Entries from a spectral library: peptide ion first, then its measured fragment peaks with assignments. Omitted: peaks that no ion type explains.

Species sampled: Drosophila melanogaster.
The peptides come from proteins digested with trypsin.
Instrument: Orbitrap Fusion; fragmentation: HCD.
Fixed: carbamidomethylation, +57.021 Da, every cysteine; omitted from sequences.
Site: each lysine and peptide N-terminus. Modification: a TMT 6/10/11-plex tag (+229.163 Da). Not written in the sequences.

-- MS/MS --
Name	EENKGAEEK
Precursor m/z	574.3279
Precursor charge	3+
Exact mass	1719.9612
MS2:
762.419   0.38 y5
705.398   0.10 y4
681.886   0.23 y8^2
673.352   0.15 b8^2
634.361   0.13 y3
617.363   0.19 y7^2
608.831   0.21 b7^2
602.297   0.09 b3
568.323   0.10 precursor-H2O^3
560.343   0.09 y6^2
544.310   0.10 b6^2
508.792   0.08 b5^2
505.318   0.19 y2
488.255   0.19 b2
480.281   0.10 b4^2
460.260   0.08 a2
376.275   0.27 y1
359.212   0.23 b1
331.217   0.15 a1
230.170   1.00 whole tag
Chance of being right: 0.99